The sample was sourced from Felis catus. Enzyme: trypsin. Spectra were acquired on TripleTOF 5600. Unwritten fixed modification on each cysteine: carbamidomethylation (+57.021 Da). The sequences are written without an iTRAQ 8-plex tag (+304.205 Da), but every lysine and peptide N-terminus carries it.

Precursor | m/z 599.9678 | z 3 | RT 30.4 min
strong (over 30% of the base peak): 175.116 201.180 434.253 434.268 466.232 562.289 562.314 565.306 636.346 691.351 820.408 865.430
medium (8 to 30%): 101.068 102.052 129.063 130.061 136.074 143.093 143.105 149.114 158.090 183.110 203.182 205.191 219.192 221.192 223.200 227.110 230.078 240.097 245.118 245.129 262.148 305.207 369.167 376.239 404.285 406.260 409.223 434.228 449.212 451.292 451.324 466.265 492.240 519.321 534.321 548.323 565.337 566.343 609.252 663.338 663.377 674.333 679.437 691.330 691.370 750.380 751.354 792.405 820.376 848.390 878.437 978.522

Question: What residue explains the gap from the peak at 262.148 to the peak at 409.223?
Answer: Observed difference: 147.075. Matching residue: phenylalanine (F). Residue mass: 147.068.

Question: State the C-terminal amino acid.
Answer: R (arginine).

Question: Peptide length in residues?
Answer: 13 residues.

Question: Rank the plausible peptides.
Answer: EQEELNDAVGFSR [high, 99%]

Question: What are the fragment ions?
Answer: b1 = 434.253, y6 = 636.346, y4 = 466.232, b4 = 820.408, y5 = 565.306, b2 = 562.314, b3 = 691.351, y1 = 175.116, y8 = 865.430, a4 = 792.405, y1-NH3 = 158.090, y4-NH3 = 449.212, y3 = 409.223, y2-NH3 = 245.129, a2 = 534.321, a1 = 406.260, y2 = 262.148, b3-NH3 = 674.333, y8-NH3 = 848.390